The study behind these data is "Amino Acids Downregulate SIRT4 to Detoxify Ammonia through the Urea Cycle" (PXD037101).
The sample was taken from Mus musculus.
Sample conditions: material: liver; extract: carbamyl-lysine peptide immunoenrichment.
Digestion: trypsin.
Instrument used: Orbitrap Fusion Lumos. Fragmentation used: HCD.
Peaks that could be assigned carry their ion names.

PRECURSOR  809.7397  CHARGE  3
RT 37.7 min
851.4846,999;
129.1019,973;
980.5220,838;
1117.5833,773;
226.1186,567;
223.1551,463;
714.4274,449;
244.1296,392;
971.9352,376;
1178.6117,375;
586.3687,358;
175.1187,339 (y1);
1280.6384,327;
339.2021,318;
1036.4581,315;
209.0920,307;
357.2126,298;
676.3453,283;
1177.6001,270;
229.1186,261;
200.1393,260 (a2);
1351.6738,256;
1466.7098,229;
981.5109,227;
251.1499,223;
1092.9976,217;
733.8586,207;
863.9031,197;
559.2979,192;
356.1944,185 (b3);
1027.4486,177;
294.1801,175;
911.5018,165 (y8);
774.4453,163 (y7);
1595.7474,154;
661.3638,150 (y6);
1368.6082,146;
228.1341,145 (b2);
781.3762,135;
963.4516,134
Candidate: NLQLSC[+57.0215]LSTEQNQHLQASLSR (0.90)
PTMs: carbamidomethylation on C6
Theoretical neutral mass: 2426.1972 Da
Error: +0.0 ppm
Explained intensity: 11%
Bond coverage: 6 of 20
Species: Mus musculus
Neutral mass: 2426.197 Da